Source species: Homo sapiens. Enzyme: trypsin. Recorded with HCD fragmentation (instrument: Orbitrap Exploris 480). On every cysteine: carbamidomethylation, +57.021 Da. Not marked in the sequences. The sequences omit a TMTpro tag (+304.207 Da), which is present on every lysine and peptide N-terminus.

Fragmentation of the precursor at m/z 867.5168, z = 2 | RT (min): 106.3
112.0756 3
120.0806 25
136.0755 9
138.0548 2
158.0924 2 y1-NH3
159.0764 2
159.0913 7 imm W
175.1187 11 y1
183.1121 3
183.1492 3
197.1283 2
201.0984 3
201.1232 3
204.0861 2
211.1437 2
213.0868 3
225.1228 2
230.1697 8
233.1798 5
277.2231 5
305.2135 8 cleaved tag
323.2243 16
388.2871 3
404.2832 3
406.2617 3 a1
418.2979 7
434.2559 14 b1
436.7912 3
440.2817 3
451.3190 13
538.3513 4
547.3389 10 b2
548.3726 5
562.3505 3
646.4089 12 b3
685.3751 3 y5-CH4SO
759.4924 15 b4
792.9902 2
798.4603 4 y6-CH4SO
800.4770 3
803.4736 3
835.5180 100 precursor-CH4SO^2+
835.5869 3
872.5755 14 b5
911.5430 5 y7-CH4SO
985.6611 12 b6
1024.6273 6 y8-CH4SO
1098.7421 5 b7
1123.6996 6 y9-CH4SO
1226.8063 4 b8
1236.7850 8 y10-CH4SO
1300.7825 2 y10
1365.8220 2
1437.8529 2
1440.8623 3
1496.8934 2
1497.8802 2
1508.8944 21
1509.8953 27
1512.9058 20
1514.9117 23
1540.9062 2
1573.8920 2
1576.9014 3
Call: ELVLLLLQWM[+15.9949]R (firm)
PTMs: oxidation on M10; Elemental formula: C75[13C]7H137N17[15N]2O19S; Precursor mass error: -2.5 ppm; Explained intensity: 49%; Bonds covered: 9 of 10; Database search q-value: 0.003; From protein: Plectin (PLEC, Q15149); Protein positions: 423-433; Protein's organism: Homo sapiens; Neutral mass: 1733.019 Da; Residues whose order the peaks leave open: W9-M10